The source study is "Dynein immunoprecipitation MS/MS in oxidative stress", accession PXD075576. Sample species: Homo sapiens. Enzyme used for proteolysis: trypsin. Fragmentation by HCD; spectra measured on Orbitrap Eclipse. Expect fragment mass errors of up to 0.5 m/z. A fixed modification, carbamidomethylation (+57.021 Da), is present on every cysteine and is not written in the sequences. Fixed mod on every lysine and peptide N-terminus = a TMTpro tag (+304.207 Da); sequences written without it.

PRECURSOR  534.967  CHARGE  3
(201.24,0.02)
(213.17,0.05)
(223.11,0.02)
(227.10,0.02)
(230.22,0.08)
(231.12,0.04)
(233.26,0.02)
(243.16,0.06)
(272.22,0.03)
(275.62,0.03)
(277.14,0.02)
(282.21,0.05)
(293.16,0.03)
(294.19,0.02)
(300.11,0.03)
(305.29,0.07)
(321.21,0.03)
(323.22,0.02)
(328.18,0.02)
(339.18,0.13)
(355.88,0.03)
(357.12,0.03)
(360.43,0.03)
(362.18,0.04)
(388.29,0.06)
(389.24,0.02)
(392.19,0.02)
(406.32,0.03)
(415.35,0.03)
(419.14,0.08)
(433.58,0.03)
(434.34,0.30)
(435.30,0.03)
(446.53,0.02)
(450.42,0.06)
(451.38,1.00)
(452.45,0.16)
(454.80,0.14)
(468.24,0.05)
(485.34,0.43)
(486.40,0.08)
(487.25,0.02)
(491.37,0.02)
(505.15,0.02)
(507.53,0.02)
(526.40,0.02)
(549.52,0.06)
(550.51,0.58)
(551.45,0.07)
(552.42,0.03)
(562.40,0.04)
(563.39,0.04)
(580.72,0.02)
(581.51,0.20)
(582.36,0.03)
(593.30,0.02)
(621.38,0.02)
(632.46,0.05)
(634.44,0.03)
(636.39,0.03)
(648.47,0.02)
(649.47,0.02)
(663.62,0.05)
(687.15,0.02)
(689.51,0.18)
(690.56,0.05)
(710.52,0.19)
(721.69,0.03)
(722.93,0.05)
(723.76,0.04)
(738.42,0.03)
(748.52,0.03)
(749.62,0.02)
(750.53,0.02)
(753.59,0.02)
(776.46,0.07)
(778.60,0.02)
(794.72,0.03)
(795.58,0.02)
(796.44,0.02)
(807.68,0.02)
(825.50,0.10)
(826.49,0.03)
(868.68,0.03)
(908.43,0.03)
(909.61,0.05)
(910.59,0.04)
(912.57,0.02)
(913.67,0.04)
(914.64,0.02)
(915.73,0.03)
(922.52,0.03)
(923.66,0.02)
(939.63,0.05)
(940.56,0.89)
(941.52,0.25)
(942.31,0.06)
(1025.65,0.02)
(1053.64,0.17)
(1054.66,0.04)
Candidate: EFEDDLVK, 99%
Calculated monoisotopic mass: 1601.8798 Da; Bonds covered: 7 of 7; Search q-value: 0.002; Species: Homo sapiens; Neutral mass: 1601.879 Da
Ion assignments:
- b1, 434.34
- b1 isotope, 435.30
- y1, 451.38
- y1 isotope, 452.45
- y2, 550.51
- y2 isotope, 551.45
- b2, 581.51
- b2 isotope, 582.36
- y3, 663.62
- b3, 710.52
- y4, 778.60
- b4, 825.50
- b4 isotope, 826.49
- b5, 940.56
- b5 isotope, 941.52
- b6, 1053.64
- b6 isotope, 1054.66